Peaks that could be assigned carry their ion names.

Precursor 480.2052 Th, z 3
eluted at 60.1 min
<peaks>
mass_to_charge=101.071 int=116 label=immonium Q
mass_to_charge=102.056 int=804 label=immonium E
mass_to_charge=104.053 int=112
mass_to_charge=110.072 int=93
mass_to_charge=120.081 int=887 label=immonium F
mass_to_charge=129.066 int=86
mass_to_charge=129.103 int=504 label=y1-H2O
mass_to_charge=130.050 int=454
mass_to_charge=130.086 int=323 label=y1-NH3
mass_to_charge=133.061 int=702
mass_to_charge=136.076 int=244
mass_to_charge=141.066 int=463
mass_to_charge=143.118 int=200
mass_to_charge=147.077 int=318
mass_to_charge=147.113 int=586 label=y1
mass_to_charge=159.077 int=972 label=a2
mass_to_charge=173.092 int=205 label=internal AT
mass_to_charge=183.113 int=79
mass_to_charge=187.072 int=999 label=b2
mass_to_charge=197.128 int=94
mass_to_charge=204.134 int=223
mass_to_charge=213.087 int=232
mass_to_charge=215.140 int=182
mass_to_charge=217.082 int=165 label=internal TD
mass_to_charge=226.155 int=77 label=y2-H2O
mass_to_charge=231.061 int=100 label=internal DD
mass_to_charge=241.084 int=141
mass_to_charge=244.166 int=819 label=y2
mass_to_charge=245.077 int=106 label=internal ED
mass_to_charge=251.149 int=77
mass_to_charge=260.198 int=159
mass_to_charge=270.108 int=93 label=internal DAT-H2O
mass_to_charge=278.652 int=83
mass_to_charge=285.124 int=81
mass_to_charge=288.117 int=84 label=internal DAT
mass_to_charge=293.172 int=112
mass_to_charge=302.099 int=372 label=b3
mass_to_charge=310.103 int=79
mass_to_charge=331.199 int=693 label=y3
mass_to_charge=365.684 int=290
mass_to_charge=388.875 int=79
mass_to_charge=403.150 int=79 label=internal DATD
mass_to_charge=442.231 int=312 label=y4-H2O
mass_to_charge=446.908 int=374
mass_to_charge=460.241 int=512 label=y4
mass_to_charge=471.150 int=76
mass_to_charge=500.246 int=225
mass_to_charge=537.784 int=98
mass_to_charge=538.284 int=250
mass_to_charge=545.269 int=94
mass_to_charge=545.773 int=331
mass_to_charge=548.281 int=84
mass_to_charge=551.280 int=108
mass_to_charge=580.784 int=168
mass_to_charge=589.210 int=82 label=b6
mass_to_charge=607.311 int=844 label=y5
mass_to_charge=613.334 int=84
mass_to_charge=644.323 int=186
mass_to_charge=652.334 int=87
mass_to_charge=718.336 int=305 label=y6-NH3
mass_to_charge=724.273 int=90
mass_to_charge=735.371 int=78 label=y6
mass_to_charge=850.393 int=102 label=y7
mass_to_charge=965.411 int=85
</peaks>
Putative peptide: GEDATDDQFESPK
P(correct): 0.99
Mods: none
Formula: C59H87N15O27
Error: +2.9 ppm
Backbone bonds with an ion: 9 of 12
Protein match: Sickle tail protein homolog (KIAA1217, Q5T5P2)
Position in protein: 1558-1570

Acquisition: The sample material stems from Homo sapiens. Sample conditions: material: colorectal tissue, microdissected cells (FFPE); clinical group: adenoma. The proteins had been digested by trypsin. Fragmentation used: HCD.